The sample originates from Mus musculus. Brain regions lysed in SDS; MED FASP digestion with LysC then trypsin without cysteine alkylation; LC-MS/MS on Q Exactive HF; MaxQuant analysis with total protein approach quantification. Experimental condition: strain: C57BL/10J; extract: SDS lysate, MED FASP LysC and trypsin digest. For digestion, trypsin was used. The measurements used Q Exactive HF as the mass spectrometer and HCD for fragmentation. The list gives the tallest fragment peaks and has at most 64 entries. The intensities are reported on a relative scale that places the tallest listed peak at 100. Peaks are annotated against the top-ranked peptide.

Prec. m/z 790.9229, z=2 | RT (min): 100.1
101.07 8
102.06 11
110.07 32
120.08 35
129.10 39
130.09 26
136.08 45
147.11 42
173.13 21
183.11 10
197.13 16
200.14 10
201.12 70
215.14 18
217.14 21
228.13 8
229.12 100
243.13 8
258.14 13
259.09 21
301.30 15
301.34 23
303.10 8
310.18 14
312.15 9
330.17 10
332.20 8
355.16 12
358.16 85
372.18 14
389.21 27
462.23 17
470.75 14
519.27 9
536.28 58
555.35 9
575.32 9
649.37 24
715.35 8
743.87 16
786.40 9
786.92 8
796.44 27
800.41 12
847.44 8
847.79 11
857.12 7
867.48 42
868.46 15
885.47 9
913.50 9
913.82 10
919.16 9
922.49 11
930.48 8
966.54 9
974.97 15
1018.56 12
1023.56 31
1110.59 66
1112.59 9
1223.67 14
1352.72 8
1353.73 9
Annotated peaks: 147.11 = y1 | 389.21 = y3 | 536.28 = y4 | 649.37 = y5 | 796.44 = y6 | 867.48 = y7 | 966.54 = y8 | 1023.56 = y9 | 1110.59 = y10 | 1223.67 = y11 | 1352.72 = y12 | 229.12 = b2 | 358.16 = b3 | 129.10 = y1-18 | 130.09 = y1-17 | 258.14 = y2-17 | 372.18 = y3-17 | 201.12 = a2 | 330.17 = a3 | 215.14 = internal EI-28 | 228.13 = internal GVA | 243.13 = internal EI | 259.09 = internal EE | 332.20 = internal AFI | 101.07 = imm Q | 102.06 = imm E | 120.08 = imm F | 1353.73 = y12+i
Best match: VEEISGVAFIFNQK
Conf.: near certain
Other contenders: none close
Mods: none | Chemical formula: C73H113N17O22 | Calculated mass: 1579.8246 Da | Mass error: +4.2 ppm | Matched intensity: 63% | Precursor neutral mass: 1579.831 Da | Residues whose order the peaks leave open: V1-E2, N12-Q13